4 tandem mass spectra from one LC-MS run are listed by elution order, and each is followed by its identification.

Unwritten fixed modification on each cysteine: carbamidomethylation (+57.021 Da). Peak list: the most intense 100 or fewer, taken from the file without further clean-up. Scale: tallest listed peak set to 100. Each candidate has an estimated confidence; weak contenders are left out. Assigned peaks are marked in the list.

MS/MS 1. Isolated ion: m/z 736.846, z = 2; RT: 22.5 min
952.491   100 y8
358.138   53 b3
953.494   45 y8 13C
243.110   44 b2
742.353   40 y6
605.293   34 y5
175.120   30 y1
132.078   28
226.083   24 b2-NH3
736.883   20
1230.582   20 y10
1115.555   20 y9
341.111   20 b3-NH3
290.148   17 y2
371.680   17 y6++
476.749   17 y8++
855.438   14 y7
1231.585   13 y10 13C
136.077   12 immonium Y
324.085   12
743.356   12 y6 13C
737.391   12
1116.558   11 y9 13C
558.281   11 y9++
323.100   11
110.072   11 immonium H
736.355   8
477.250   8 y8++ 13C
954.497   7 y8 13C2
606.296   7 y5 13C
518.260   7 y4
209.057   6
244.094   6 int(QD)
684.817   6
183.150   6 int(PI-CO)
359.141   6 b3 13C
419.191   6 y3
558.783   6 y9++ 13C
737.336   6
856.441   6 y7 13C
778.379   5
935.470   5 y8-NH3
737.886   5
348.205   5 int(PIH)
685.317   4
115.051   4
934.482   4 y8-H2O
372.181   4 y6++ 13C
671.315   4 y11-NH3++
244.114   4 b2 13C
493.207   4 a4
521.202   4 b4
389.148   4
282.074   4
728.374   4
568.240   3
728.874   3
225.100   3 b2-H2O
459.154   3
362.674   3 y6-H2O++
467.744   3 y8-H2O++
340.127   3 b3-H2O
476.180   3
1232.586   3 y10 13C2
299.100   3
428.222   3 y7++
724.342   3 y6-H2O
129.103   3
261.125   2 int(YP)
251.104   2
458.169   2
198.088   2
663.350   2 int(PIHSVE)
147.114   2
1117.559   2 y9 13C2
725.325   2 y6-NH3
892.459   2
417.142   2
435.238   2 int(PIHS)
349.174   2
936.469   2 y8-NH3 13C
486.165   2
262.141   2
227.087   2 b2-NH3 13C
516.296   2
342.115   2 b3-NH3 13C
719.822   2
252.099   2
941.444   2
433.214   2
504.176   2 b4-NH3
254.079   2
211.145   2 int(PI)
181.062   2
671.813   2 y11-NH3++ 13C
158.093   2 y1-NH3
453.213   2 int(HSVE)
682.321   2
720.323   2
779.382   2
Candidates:
- NQDYPIHSVEDR (confident, 99%)
Explained intensity: 78% | Protein's organism: Homo sapiens

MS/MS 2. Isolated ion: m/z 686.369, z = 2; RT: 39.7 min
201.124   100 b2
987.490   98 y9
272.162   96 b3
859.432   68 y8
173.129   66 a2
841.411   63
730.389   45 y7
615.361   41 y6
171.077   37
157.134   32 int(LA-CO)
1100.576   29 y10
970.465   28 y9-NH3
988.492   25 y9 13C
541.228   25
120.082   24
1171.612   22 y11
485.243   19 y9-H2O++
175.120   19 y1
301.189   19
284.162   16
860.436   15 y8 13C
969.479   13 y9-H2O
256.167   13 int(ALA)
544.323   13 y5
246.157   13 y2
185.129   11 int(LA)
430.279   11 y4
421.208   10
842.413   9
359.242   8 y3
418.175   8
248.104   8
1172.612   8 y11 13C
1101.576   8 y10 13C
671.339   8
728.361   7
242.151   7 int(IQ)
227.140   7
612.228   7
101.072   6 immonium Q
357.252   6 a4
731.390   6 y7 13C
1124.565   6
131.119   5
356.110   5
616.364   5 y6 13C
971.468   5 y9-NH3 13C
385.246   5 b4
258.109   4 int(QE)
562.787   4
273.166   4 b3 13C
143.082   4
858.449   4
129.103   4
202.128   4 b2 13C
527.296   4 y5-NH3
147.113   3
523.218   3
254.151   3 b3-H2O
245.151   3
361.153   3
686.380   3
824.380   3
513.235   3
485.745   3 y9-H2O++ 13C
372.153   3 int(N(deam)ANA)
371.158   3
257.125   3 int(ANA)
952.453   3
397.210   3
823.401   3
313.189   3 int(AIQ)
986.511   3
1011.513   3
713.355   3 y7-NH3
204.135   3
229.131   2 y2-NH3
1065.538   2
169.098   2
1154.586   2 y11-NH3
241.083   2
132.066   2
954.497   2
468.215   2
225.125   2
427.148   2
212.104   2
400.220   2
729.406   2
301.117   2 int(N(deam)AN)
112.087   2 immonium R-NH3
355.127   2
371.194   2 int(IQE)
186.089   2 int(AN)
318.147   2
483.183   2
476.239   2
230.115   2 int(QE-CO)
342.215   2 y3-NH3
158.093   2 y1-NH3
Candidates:
- SLAIQEN(deam)ANALAR (confident, 99%)
Explained intensity: 72% | Protein's organism: Homo sapiens

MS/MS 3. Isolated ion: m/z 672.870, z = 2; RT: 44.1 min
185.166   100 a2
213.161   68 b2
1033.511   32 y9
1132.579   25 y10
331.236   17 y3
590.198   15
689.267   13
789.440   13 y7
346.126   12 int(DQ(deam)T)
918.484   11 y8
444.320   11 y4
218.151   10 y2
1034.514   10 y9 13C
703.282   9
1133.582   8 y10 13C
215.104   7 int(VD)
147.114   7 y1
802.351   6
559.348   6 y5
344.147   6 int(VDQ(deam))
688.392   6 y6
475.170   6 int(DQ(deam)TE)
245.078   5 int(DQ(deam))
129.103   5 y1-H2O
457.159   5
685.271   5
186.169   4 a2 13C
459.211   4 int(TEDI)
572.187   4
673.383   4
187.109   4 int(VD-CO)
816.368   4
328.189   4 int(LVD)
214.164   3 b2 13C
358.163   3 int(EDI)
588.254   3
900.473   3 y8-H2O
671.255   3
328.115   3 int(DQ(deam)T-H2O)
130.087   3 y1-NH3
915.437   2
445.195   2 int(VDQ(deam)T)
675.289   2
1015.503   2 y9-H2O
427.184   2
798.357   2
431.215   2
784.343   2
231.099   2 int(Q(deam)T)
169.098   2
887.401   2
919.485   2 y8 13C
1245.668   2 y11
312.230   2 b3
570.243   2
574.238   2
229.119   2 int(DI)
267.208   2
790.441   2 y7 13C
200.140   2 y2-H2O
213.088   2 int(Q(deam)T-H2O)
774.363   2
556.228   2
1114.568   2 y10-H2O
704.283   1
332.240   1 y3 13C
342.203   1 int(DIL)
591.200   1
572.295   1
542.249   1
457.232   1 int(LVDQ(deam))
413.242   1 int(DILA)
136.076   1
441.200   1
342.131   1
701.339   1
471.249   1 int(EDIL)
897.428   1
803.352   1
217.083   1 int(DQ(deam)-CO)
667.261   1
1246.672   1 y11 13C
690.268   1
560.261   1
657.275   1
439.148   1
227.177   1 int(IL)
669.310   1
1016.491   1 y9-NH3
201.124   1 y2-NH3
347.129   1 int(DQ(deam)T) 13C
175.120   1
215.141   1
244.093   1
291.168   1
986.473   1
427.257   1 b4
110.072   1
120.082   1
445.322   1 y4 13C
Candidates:
- VLVDQ(deam)TEDILAK (confident, 99%)
Explained intensity: 78% | Protein's organism: Homo sapiens

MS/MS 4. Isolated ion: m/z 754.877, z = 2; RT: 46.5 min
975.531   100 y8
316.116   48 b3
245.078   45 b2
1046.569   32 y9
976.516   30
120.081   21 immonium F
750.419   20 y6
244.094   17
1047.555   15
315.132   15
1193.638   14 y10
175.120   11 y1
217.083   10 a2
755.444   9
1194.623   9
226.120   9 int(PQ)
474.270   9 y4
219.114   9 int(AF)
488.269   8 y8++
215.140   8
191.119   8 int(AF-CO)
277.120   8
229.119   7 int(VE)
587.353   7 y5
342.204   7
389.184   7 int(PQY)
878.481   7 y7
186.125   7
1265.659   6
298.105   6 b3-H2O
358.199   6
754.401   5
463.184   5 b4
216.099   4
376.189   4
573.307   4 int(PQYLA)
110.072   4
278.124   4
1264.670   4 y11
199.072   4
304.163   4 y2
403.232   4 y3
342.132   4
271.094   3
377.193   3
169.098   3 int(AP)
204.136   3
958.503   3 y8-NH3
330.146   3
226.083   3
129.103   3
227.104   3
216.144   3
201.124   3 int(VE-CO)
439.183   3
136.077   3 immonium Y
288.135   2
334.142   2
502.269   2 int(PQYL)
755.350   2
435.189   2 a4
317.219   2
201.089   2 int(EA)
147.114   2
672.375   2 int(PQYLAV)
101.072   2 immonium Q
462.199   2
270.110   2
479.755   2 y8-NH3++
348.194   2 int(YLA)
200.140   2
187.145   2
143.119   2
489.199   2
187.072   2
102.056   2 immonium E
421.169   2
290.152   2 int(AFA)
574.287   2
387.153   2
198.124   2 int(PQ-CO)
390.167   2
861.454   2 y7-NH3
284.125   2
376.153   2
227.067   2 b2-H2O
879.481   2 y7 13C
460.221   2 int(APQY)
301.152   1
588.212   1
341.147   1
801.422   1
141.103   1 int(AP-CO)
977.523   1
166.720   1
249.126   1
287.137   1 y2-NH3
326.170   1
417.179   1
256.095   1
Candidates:
- N(deam)EAFAPQYLAVER (confident, 99%)
Explained intensity: 65% | Protein's organism: Homo sapiens

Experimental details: This one is from Homo sapiens. Experimental condition: clinical group: histologically normal; time: adult; material: liver; extract: basic reversed-phase peptide fractionation; method: basic reversed-phase fractionation, LTQ Orbitrap Velos; fraction: 03. Fragmentation type: HCD.